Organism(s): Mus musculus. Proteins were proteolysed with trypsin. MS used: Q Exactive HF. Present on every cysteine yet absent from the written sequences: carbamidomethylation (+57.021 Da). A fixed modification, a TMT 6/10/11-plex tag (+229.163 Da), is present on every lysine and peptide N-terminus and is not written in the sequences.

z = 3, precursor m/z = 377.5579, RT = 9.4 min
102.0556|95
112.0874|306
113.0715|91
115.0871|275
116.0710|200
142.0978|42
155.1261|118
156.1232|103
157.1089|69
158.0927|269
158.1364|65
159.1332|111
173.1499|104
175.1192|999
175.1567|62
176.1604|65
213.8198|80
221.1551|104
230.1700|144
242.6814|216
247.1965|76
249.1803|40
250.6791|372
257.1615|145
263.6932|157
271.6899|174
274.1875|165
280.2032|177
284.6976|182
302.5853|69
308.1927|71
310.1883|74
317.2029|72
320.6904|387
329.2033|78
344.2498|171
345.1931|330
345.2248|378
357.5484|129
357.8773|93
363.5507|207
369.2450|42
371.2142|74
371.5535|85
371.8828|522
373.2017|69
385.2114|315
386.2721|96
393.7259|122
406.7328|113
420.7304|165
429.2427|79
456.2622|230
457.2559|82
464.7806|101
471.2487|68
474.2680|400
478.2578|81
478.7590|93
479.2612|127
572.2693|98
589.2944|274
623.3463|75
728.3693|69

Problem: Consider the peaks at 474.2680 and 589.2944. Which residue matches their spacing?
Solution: Here the gap is 115.0264, a match for aspartate (D) with its residue mass of 115.0269.

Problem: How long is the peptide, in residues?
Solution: Number of residues: 7.

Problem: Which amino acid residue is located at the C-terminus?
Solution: Arginine, i.e. R.

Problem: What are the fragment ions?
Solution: 175.12 [y1 +R], 274.19 [y2 +V], 345.22 [y3 +A], 474.27 [y4 +E], 589.29 [y5 +D], 373.20 [y6²⁺ +R], 386.27 [b1 +R], 271.69 [b2²⁺ +R], 329.20 [b3²⁺ +D], 393.73 [b4²⁺ +E], 429.24 [b5²⁺ +A], 157.11 [y1-H2O], 158.09 [y1-NH3], 257.16 [y2-NH3], 572.27 [y5-NH3], 728.37 [y6-NH3], 320.69 [b3-NH3²⁺], 385.21 [b4-NH3²⁺], 420.73 [b5-NH3²⁺], 371.55 [p-H2O³⁺], 371.88 [p-NH3³⁺], 102.06 [imm. E], 112.09 [imm. R-NH3], 230.17 [intact tag]

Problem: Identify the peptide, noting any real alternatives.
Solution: RRDEAVR
Confidence in the match: 0.99